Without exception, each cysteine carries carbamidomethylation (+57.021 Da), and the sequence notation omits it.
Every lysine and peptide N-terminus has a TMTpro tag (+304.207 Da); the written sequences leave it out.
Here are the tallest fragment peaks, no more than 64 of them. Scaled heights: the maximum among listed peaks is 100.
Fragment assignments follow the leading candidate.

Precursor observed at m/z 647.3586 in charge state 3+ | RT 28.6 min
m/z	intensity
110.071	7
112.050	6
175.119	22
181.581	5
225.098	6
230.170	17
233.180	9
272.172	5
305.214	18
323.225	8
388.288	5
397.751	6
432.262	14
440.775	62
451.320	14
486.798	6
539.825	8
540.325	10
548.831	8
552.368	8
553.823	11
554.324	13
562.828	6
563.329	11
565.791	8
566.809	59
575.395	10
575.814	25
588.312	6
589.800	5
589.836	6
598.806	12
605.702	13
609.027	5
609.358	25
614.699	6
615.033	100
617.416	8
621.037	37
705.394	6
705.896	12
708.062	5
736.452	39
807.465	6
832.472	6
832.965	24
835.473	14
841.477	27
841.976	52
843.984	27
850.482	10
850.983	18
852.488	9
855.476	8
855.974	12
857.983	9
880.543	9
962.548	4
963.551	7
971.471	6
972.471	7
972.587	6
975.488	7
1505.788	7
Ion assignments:
y(1) +K	451.320
y(2) +T	552.368
y(4) +PS	736.452
y(6) +PE	962.548
b(2) +RR	617.416
b(4)-NH3²⁺	397.751
b(5)-H3PO4	880.543
b(5)-H3PO4²⁺	440.775
b(7)-H3PO4²⁺	553.823
prec-H3PO4³⁺	614.699
intact tag	305.214
b(7)-H3PO4²⁺+i	554.324
Best candidate: RRPPS(ph)PEPSTK
Posterior probability: 0.99
Elemental formula: C69[13C]14H141N20[15N]4O26P | Calculated monoisotopic mass: 1939.0538 Da | Mass error: +0.1 ppm | Protein: Spectrin beta chain, non-erythrocytic 1 (SPTBN1, Q01082) | Location: 2098-2108 | Measured neutral mass: 1939.054 Da | Stretches of unproven order: R1-R2, P3-S5, P6-E7, P8-S9

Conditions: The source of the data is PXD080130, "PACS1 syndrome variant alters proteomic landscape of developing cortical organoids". The sample is from Homo sapiens. Sample conditions: material: cortical organoids. Proteins were digested with trypsin. Tandem mass spectra were obtained on Orbitrap Fusion Lumos by means of HCD fragmentation.